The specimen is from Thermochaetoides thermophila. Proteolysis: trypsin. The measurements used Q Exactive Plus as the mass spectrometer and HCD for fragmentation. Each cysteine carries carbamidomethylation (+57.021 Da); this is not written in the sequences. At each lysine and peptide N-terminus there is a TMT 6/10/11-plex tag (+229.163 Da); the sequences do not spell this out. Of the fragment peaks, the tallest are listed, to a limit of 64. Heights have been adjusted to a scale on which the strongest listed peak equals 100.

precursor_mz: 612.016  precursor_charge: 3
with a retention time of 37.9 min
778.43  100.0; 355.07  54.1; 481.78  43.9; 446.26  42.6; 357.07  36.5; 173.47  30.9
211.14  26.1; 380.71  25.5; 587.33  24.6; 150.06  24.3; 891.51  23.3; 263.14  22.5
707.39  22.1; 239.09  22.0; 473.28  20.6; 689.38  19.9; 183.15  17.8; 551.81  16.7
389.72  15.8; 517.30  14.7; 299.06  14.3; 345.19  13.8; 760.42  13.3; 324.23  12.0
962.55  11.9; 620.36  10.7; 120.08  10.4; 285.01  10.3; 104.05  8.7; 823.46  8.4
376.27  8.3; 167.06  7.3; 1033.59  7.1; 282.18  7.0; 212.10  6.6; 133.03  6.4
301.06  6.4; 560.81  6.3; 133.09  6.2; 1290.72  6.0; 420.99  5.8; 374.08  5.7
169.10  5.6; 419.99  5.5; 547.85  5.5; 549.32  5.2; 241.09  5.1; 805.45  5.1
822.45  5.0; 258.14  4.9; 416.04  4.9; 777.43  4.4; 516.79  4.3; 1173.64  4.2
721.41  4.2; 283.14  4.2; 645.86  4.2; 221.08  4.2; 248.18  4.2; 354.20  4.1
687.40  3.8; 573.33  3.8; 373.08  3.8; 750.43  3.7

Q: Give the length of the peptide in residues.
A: A total of 17 residues.

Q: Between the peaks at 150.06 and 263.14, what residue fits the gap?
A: gap=113.08; residue=leucine or isoleucine (L/I); residue mass=113.08

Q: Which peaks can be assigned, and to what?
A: [(150.06, "y1"), (263.14, "y2"), (473.28, "y4"), (549.32, "b3"), (620.36, "b4"), (707.39, "b5"), (778.43, "b6"), (891.51, "b7"), (962.55, "b8"), (1033.59, "b9"), (1290.72, "b12"), (689.38, "b5-H2O"), (760.42, "b6-H2O"), (1173.64, "b11-H2O"), (750.43, "a6"), (258.14, "SAV internal"), (282.18, "APL internal"), (324.23, "PLL internal"), (104.05, "imm(M)"), (120.08, "imm(F)")]

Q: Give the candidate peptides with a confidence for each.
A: FATASALAASAVAPLLM (high, 99%)